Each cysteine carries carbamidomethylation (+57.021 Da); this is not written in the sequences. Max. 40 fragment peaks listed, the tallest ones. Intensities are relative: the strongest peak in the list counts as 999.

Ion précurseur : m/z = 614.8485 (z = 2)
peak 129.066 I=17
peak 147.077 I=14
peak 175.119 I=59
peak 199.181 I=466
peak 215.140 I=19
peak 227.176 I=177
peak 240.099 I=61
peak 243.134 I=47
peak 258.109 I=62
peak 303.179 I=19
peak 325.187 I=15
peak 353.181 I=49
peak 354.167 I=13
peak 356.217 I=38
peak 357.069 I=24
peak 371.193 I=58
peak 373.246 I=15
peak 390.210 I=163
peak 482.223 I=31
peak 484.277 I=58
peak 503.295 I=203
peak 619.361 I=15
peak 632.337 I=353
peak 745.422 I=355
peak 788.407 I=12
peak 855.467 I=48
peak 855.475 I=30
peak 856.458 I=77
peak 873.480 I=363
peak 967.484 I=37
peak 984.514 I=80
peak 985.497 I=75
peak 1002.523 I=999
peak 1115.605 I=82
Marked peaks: 175.119 is y1 +R; 303.179 is y2 +Q; 390.210 is y3 +S; 503.295 is y4 +L; 632.337 is y5 +E; 745.422 is y6 +L; 873.480 is y7 +Q; 1002.523 is y8 +E; 1115.605 is y9 +I; 227.176 is b2 +LI; 356.217 is b3 +E; 484.277 is b4 +Q; 855.467 is y7-H2O; 856.458 is y7-NH3; 984.514 is y8-H2O; 985.497 is y8-NH3; 199.181 is a2; 215.140 is int. IE-CO; 240.099 is int. EQ-H2O; 243.134 is int. IE; 258.109 is int. EQ; 353.181 is int. IEQ-H2O; 371.193 is int. IEQ
Assignment: LIEQLELSQR
Confidence in the match: 0.99
Mods: none | Calculated monoisotopic mass: 1227.6823 Da | Error: +0.1 ppm | Cleavages seen: 9 of 9 | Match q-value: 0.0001 | Measured neutral mass: 1227.682 Da | Order not shown by the fragments: none

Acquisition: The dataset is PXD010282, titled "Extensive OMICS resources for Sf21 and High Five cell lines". Organisms in this study: Spodoptera frugiperda and Trichoplusia ni. Sample details: strain: High Five; material: cells; extract: tryptic peptides, high pH reversed-phase prefractionated; method: MaxQuant Andromeda peak list, HCD FTMS. The enzyme used for digestion was trypsin. The peak lists were processed by MaxQuant, which moves fragments of known charge to their 1+ m/z.